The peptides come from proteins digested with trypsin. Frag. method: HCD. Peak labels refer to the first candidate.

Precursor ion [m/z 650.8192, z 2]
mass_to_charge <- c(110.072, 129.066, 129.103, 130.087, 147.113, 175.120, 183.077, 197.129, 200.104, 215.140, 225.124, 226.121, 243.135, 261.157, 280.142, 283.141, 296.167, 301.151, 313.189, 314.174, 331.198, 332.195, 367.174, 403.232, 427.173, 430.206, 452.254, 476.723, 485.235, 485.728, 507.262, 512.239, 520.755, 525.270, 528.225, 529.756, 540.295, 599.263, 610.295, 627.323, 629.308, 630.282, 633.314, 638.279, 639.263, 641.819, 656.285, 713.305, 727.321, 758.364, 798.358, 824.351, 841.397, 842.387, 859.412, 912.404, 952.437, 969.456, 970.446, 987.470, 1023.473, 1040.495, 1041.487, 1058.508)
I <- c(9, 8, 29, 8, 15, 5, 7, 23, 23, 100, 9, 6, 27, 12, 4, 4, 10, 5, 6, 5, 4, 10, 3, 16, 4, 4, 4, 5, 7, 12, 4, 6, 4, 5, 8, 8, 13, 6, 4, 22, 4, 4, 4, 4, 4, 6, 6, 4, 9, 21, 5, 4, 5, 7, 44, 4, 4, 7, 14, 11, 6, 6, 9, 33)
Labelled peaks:
y(1) +K: 147.113
y(2) +N: 261.157
y(3) +A: 332.195
y(4) +A: 403.232
y(5) +H: 540.295
y(6) +S: 627.323
y(7) +M: 758.364
y(8) +T: 859.412
y(8) 2+: 430.206
y(9) +Q: 987.470
y(10) +A: 1058.508
y(10) 2+: 529.756
b(2) +EI: 243.135
b(3) +A: 314.174
b(9): 969.456
b(9) 2+: 485.235
b(10) +A: 1040.495
y(1)-H2O: 129.103
y(1)-NH3: 130.087
y(6)-NH3: 610.295
y(8)-H2O: 841.397
y(8)-NH3: 842.387
y(9)-NH3: 970.446
y(9)-NH3 2+: 485.728
y(10)-NH3: 1041.487
b(2)-H2O: 225.124
b(5)-H2O: 525.270
b(10)-NH3 2+: 512.239
a(2): 215.140
p-H2O 2+: 641.819
int AQ: 200.104
int HAA: 280.142
int AQT-H2O: 283.141
int AQT: 301.151
int IAQ: 313.189
int SHAA: 367.174
immonium H: 110.072
Possible identities:
1. EIAQTMSHAANK (very high, 99%)
Mods: none; Elemental formula: C53H89N17O19S; Calculated monoisotopic mass: 1299.6241 Da; Explained intensity: 77%; Cleavages seen: 10 of 11; Observed mass: 1299.624 Da; Order not shown by the fragments: E1-I2